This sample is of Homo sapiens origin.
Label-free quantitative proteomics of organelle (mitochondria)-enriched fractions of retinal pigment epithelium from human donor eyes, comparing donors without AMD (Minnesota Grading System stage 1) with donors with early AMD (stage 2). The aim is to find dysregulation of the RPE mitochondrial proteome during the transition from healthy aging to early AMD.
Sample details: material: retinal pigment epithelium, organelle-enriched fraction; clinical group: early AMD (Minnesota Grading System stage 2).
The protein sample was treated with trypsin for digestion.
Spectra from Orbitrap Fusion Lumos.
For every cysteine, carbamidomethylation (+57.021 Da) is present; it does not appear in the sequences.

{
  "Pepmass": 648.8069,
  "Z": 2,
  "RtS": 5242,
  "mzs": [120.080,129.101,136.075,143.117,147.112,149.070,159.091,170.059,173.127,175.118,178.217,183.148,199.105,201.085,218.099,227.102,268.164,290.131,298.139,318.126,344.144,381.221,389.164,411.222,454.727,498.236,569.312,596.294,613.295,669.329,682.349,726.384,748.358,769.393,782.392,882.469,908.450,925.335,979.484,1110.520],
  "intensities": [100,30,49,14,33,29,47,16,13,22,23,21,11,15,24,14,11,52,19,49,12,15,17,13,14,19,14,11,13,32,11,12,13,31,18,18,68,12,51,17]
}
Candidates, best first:
* WMAPEAIMYGK (prob. 0.99)
Monoisotopic mass: 1295.6043 Da
Error: -3.9 ppm
Bonds covered: 6 of 10
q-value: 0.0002
Source protein: Tyrosine-protein kinase transmembrane receptor ROR2 (ROR2, Q01974)
Precursor neutral mass: 1295.599 Da
Order not fixed by the main ion series: P4-E5, A6-I7, M8-G10
Annotation: y1-H2O = 129.101, immonium Y = 136.075, y1 = 147.112, immonium W = 159.091, PE-CO internal = 199.105, EA internal = 201.085, PE internal = 227.102, a2 = 290.131, APE internal = 298.139, b2 = 318.126, b3 = 389.164, PEAI internal = 411.222, y8++ = 454.727, y4 = 498.236, y6 = 682.349, y8 = 908.450, y9 = 979.484, y10 = 1110.520